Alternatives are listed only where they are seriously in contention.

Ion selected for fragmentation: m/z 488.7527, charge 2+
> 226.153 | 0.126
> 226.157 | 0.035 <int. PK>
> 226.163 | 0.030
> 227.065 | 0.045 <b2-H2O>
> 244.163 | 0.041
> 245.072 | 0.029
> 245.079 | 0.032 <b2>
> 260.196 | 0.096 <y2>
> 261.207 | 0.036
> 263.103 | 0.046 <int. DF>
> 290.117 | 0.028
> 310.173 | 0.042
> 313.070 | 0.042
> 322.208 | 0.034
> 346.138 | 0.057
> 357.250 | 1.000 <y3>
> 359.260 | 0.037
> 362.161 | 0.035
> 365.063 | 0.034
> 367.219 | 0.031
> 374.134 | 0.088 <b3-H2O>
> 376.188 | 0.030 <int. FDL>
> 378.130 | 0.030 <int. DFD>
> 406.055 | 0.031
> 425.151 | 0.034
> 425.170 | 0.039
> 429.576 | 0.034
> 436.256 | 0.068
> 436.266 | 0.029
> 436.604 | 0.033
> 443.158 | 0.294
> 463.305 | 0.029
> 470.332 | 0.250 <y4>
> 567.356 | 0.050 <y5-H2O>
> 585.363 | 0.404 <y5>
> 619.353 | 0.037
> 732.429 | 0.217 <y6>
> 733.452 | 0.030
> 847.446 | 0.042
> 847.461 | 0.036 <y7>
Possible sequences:
1) EDFDLPKL (confident, 99%)
Modifications: none; Formula: C45H69N9O15; Theoretical neutral mass: 975.4913 Da; Precursor error: -0.5 ppm; Matched intensity: 64%; Backbone bonds with an ion: 6 of 7; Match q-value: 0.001; Source protein: TOG array regulator of axonemal microtubules protein 1 (Togaram1, Q6A070); Residues: 503-510; Species: Mus musculus

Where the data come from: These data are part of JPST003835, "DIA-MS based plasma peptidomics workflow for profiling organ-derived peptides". Sample origin: Mus musculus. Sample conditions: material: plasma; extract: endogenous peptide extract. Enzyme field: none; sample not digested. Data were collected on timsTOF HT.